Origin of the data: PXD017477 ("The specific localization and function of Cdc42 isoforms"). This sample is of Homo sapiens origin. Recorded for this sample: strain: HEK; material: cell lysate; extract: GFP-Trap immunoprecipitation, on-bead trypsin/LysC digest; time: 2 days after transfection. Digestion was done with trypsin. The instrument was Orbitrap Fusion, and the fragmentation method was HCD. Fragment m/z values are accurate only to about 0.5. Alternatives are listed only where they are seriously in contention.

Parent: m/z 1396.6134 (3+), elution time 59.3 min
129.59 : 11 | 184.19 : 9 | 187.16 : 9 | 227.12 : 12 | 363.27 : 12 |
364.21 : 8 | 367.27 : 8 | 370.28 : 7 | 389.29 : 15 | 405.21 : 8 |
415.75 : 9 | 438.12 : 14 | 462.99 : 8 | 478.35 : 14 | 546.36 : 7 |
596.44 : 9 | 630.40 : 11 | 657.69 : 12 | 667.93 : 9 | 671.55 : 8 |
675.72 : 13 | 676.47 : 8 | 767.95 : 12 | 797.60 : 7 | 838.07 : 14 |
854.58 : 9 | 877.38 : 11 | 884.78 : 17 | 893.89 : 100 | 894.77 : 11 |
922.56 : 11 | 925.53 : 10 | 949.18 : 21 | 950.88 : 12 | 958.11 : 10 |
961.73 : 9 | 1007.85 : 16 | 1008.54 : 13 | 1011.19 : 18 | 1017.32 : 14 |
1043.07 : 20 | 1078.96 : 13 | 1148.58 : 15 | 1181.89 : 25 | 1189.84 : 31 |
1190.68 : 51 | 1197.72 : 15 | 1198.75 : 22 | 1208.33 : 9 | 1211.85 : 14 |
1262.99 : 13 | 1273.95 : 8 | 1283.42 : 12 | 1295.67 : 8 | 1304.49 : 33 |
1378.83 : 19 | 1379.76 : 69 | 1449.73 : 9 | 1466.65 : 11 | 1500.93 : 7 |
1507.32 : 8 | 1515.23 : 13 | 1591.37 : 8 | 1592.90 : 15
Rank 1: LWEQSGHWEHYQEDMFAVQPPGSDRPPSSQSDDSTR via the M+1 peak
Certainty: 0.15
Other possibilities: LWEQSGHWEHYQEDMFAVQPPGSDRPPSSQ[Deamidated]SDDSTR, 0.15; LWEQSGHWEHYQEDMFAVQ[Deamidated]PPGSDRPPSSQSDDSTR, 0.15
Neutral mass: 4186.818 Da (M+1 peak)
Fragment assignments, taking the likeliest candidate: 363.27 (y3); 478.35 (y4); 767.95 (y14 2+); 877.38 (y8-H2O); 893.89 (y17 2+); 1181.89 (y22 2+ or y31 3+); 1304.49 (b34 3+)